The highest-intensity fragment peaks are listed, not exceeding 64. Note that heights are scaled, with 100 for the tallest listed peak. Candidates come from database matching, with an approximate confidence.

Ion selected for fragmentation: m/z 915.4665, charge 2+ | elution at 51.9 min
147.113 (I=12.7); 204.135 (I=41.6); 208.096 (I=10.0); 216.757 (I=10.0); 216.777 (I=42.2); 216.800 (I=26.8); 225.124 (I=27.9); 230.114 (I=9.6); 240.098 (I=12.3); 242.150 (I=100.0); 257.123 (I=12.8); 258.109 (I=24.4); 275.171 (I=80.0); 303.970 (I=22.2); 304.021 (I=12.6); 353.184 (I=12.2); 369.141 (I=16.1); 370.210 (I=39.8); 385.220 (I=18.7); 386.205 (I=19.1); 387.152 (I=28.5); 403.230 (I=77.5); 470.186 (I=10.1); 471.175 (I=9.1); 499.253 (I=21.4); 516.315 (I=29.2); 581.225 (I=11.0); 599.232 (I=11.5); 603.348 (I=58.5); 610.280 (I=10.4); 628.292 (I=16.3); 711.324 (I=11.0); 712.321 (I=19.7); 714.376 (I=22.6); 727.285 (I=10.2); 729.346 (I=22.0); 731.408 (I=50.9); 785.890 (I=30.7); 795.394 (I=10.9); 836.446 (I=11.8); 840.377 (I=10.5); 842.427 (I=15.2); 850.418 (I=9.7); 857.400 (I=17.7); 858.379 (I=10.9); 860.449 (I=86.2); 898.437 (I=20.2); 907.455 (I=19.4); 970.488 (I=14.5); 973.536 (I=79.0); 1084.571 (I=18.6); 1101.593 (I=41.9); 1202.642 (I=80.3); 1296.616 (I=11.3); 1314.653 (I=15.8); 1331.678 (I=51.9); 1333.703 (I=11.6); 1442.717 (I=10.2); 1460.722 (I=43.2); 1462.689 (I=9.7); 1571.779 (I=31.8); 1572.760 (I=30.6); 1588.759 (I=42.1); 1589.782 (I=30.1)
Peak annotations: {"y1 +K": 147.113, "y2 +G": 204.135, "y3 +A": 275.171, "y4 +Q": 403.230, "y5 +I": 516.315, "y6 +S": 603.348, "y7 +Q": 731.408, "y8 +E": 860.449, "y9 +L": 973.536, "y10 +Q": 1101.593, "y11 +T": 1202.642, "y12 +E": 1331.678, "y13 +E": 1460.722, "b2 +LQ": 242.150, "b3 +Q": 370.210, "b4 +E": 499.253, "b5 +E": 628.292, "b6 +T": 729.346, "b7 +Q": 857.400, "b8 +L": 970.488, "y4-H2O": 385.220, "y4-NH3": 386.205, "y7-NH3": 714.376, "y10-NH3": 1084.571, "y12-NH3": 1314.653, "y13-H2O": 1442.717, "y14-H2O(2+)": 785.890, "y15-NH3(2+)": 850.418, "b2-NH3": 225.124, "b3-NH3": 353.184, "b5-H2O": 610.280, "b6-H2O": 711.324, "b6-NH3": 712.321, "b7-NH3": 840.377, "b11-H2O": 1296.616, "int. TQ": 230.114, "int. QE-H2O": 240.098, "int. QQ": 257.123, "int. QE": 258.109, "int. QEE-H2O": 369.141, "int. QEE": 387.152}
Leading candidate: LQQEETQLEQSIQAGK, high, 99%
Mods: none; Formula: C76H128N22O30; Theoretical neutral mass: 1828.9167 Da; Precursor error: +1.0 ppm; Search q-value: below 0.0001; Protein: Epidermal growth factor receptor substrate 15-like 1 (EPS15L1, A0A3Q1MMI6); Position in protein: 590-605; Neutral mass: 1828.918 Da; Order taken from the database: L1-Q2

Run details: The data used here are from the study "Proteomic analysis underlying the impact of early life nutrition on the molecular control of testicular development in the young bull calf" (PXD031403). organism=Bos taurus. Sample details: material: testes parenchyma. Digestion of the proteins employed trypsin. Spectra were recorded on Q Exactive using HCD fragmentation.